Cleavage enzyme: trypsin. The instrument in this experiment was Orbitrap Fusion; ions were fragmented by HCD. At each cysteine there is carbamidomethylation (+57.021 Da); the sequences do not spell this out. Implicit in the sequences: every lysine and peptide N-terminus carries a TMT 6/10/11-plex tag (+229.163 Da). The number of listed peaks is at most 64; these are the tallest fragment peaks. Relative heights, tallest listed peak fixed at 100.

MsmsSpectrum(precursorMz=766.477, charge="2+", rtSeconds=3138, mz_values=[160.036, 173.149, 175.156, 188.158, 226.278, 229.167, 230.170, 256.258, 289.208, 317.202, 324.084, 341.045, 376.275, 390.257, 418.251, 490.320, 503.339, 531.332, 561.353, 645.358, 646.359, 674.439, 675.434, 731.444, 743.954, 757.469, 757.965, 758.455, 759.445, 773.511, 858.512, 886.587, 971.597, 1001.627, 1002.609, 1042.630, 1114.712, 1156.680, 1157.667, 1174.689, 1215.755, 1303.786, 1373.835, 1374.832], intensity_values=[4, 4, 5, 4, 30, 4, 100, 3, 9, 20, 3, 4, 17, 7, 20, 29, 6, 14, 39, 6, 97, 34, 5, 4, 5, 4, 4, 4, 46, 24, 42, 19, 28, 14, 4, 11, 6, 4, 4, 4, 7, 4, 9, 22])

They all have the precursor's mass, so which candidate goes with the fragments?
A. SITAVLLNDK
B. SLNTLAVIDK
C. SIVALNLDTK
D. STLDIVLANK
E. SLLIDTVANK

Select D (STLDIVLANK). In terms of matched b and y ions, the counts are 6 for A, 5 for B, 4 for C, 18 for D and 8 for E.

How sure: 0.99
Ions assigned: 230.170 whole tag | 289.208 a1 | 317.202 b1 | 376.275 y1 | 390.257 a2 | 418.251 b2 | 490.320 y2 | 503.339 a3 | 531.332 b3 | 561.353 y3 | 646.359 b4 | 674.439 y4 | 731.444 a5 | 757.469 p-H2O++ | 757.965 p-NH3++ | 759.445 b5 | 773.511 y5 | 858.512 b6 | 886.587 y6 | 971.597 b7 | 1001.627 y7 | 1042.630 b8 | 1114.712 y8 | 1156.680 b9 | 1215.755 y9